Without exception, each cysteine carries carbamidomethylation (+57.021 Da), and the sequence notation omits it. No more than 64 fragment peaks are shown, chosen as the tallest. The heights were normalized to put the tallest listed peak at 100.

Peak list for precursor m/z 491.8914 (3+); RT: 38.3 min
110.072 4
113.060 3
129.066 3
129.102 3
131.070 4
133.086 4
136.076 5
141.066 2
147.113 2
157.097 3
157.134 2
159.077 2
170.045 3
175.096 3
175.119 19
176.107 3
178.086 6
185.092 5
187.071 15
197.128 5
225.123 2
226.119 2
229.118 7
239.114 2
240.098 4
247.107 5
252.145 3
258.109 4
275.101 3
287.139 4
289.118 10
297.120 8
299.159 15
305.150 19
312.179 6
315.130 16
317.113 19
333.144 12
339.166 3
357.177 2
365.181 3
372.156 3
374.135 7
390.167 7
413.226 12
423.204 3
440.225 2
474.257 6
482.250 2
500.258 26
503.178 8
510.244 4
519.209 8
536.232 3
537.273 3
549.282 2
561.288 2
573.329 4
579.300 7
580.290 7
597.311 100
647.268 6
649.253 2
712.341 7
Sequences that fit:
- (ac)-EYGEQIDPSTHR	confident
Modified residues: acetylation on the N-terminus
Elemental formula: C62H92N18O24
Theoretical neutral mass: 1472.6532 Da
Precursor error: -0.6 ppm
Matched intensity: 66%
Bonds covered: 7 of 11
Source protein: Protein canopy homolog 2 (CNPY2, Q9Y2B0)
Precursor neutral mass: 1472.652 Da
Peaks accounted for: 110.07 imm. H, 136.08 imm. Y, 157.10 internal PS-CO, 159.08 internal GE-CO, 175.12 y1, 185.09 internal PS, 187.07 internal GE, 229.12 internal ID, 239.11 internal TH, 240.10 internal EQ-H2O, 258.11 internal EQ, 297.12 internal GEQ-H2O, 299.16 y5++, 312.18 y2, 315.13 internal GEQ, 317.11 b2-H2O, 357.18 internal QID, 374.14 b3-H2O, 413.23 y3, 482.25 y4-H2O, 500.26 y4, 503.18 b4-H2O, 579.30 y5-H2O, 580.29 y5-NH3, 597.31 y5, 649.25 b5, 712.34 y6

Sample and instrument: The specimen is from Homo sapiens. Protease used: trypsin. The fragments were produced by HCD.